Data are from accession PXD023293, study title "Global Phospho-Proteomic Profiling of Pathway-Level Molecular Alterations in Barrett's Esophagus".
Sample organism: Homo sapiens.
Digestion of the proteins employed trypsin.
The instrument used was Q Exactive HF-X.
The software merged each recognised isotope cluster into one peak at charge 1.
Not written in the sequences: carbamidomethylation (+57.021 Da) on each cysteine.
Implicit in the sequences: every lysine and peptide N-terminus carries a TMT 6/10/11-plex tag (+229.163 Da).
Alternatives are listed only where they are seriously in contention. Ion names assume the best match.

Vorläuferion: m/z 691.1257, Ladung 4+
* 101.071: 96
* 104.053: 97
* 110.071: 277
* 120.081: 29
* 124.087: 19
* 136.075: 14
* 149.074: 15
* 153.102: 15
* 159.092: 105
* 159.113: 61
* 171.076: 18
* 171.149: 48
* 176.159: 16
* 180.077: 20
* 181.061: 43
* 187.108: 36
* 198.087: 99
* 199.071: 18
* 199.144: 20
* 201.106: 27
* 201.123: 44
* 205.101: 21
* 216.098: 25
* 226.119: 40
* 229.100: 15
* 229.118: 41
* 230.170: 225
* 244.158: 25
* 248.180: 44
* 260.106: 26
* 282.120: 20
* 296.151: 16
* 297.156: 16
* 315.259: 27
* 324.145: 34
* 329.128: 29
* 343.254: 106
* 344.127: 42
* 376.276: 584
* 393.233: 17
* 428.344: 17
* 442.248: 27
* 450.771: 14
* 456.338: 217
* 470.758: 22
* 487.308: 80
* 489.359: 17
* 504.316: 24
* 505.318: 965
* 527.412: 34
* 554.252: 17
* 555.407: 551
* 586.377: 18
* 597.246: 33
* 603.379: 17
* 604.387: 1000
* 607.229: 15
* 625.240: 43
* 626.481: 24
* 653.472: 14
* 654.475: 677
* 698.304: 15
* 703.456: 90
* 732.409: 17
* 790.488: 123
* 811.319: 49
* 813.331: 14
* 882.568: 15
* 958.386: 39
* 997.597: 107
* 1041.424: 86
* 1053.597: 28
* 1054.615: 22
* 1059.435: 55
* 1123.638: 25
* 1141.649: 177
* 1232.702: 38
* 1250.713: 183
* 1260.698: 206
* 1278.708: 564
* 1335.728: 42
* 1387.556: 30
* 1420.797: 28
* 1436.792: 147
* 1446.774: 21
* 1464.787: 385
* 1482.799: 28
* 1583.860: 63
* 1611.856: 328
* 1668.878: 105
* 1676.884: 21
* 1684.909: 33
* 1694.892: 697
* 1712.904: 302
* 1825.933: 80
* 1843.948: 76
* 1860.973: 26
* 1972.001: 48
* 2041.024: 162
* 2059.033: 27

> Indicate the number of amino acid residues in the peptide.
Length: 20 residues.

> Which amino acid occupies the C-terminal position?
Lysine (K).

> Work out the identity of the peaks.
376.276  y1 +K
505.318  y2 +E
604.387  y3 +V
703.456  y4 +V
790.488  y5 +S
343.254  b1 +L
456.338  b2 +L
555.407  b3 +V
654.475  b4 +V
882.568  b6 +PM
997.597  b7 +D
1054.615  b8 +G
1141.649  b9 +S
1278.708  b10 +H
1464.787  b11 +W
1611.856  b12 +F
1712.904  b13 +T
1843.948  b14 +M
1972.001  b15 +Q
2059.033  b16 +S
487.308  y2-H2O
244.158  y2-H2O++
586.377  y3-H2O
450.771  y6-H2O++
1123.638  b9-H2O
1260.698  b10-H2O
1446.774  b11-H2O
1694.892  b13-H2O
1825.933  b14-H2O
2041.024  b16-H2O
315.259  a1
428.344  a2
527.412  a3
626.481  a4
1250.713  a10
1436.792  a11
1583.860  a12
1684.909  a13
159.113  int. SV-CO
171.149  int. VV-CO
187.108  int. SV
198.087  int. QS-H2O
199.144  int. VV
201.106  int. PM-CO
201.123  int. VE-CO
216.098  int. QS
229.100  int. PM
229.118  int. VE
260.106  int. MQ
282.120  int. GSH
296.151  int. HW-CO
324.145  int. HW
344.127  int. PMD
625.240  int. PMDGSH
101.071  immonium Q
104.053  immonium M
110.071  immonium H
120.081  immonium F
159.092  immonium W
230.170  intact tag

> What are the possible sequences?
LLVVPMDGSHWFTMQSVVEK
Estimated confidence: 99%

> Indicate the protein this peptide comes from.
UDP-glucuronosyltransferase 1A7 (UGT1A7, Q9HAW7), residues 28 to 47; it is shared, with other genes numbering 2.

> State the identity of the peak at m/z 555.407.
The ion b3 accounts for m/z 555.407: the first 3 residues (LLV), charge 1+.

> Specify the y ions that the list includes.
y1, y2, y3, y4 and y5.